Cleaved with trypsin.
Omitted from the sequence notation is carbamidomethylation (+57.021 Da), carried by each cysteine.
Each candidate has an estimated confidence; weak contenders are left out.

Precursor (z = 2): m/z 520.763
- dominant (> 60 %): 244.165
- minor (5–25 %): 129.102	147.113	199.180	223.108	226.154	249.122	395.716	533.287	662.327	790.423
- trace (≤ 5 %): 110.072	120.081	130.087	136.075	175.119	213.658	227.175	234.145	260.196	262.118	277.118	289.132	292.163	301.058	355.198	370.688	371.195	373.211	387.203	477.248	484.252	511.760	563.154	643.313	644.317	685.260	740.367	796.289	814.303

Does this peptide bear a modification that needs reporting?
Nope.

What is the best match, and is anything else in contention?
1. SYKENIMR 99%

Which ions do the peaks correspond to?
136.075 (Imm-Y), 175.119 (y1+), 223.108 (a2+), 289.132 (y2-NH3+), 387.203 (y6-NH3++), 395.716 (y6++), 477.248 (y7++), 511.760 (p-H2O++), 533.287 (y4+), 644.317 (y5-H2O+), 662.327 (y5+), 790.423 (y6+)

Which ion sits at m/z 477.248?
The peak at m/z 477.248 comes from y7++, that is, the last 7 residues (YKENIMR), charge 2+.

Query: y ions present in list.
y1, y4, y5, y6 and y7.

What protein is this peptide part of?
UDP-glucuronosyltransferase 1A7 (Ugt1a7, Q6ZQM8), residues 433 to 440; it is shared, with other genes numbering 9.

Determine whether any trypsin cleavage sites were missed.
Yes, 1: after K3.